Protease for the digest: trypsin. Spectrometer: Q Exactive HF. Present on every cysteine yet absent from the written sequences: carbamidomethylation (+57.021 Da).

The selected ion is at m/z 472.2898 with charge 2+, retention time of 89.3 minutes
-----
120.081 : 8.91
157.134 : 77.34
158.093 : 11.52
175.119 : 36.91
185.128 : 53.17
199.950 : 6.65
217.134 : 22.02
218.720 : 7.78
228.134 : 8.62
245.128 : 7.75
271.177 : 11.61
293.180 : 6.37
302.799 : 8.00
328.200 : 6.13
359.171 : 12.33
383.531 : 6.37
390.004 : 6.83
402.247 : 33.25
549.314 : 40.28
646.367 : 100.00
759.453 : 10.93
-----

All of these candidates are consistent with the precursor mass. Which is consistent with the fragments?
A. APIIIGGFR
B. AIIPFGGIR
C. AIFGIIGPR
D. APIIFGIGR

AIIPFGGIR (B).

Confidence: 99%
Interpreted peaks:
175.119: y1
402.247: y4
549.314: y5
646.367: y6
759.453: y7
185.128: b2
158.093: y1-17
271.177: y2-17
328.200: y3-17
157.134: a2
217.134: PF-28 internal
228.134: GGI internal
245.128: PF internal
359.171: PFGG internal
120.081: F immonium